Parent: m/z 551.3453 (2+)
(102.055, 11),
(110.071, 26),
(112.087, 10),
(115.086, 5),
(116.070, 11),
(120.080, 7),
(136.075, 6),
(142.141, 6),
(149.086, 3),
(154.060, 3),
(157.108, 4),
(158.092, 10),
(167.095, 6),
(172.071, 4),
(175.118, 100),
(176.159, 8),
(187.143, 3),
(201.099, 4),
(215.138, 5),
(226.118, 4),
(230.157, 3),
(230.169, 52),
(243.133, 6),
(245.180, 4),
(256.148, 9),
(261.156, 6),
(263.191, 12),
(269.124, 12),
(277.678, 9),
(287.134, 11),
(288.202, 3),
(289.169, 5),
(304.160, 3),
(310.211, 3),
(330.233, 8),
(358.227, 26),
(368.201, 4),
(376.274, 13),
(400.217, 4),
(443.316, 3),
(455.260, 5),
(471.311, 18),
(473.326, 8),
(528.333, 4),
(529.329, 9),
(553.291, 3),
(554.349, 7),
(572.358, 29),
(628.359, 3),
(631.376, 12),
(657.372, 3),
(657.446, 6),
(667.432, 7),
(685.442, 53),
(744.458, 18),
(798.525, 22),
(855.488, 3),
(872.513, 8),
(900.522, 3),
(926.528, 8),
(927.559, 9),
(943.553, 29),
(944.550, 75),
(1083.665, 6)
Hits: {"(+229.16)-QITLIER": "35%", "(+229.16)-QILTIER": "35%"}
The order of two neighbouring residues is in doubt.
Peaks accounted for, taking the likeliest candidate:
- y1, 175.118
- y2, 304.160
- y5, 631.376
- y6, 744.458
- b1, 358.227
- b2, 471.311
- b3, 572.358
- b4, 685.442
- b5, 798.525
- b6, 927.559
- y1-H2O, 157.108
- y1-NH3, 158.092
- y2-NH3, 287.134
- y3-NH3, 400.217
- b3-H2O, 554.349
- b4-H2O, 667.432
- a1, 330.233
- a2, 443.316
- a4, 657.446
- internal IT-CO, 187.143
- internal IT, 215.138
- internal IE, 243.133
- imm(E), 102.055
- imm(R-NH3), 112.087
- whole tag, 230.169

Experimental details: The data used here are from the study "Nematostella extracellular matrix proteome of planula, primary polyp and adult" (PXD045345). The analysed material came from Nematostella vectensis. Experimental condition: material: decellularized mesoglea (extracellular matrix). The digestion used trypsin. Data acquired on Q Exactive.